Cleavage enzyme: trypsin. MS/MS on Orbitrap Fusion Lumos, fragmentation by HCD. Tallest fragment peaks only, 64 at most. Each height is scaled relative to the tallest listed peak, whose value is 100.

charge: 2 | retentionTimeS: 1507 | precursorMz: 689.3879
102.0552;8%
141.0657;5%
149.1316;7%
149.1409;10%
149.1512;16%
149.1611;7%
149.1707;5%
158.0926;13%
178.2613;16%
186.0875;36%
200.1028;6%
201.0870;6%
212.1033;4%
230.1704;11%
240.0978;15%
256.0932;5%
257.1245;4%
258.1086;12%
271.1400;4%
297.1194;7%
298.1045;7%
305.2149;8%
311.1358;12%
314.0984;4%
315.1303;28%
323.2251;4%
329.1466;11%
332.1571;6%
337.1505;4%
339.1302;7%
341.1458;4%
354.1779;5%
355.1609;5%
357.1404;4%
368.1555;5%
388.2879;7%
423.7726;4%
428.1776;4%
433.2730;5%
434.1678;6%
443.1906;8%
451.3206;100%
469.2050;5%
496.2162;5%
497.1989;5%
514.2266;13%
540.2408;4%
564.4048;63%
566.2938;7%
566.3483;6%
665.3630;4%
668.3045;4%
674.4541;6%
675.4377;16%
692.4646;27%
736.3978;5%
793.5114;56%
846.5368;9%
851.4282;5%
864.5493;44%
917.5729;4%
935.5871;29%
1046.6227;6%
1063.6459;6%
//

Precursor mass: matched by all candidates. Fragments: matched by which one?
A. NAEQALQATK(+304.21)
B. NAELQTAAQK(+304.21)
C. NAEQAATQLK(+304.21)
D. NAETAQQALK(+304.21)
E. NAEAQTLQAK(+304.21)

C

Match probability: 99%
Matched peaks:
102.06	Imm-E
158.09	a2
186.09	b2
200.10	int(QA)
201.09	int(AE)
240.10	int(EQ-H2O)
258.11	int(EQ)
271.14	int(QAA)
297.12	b3-H2O
298.10	b3-NH3
305.21	whole tag
311.14	int(AEQ-H2O)
315.13	b3
329.15	int(AEQ)
423.77	y5-H2O(2+)
443.19	b4
451.32	y1
496.22	b5-H2O
497.20	b5-NH3
514.23	b5
564.40	y2
668.30	b7-H2O
674.45	y3-H2O
675.44	y3-NH3
692.46	y3
793.51	y4
846.54	y5-H2O
864.55	y5
917.57	y6-H2O
935.59	y6
1046.62	y7-NH3
1063.65	y7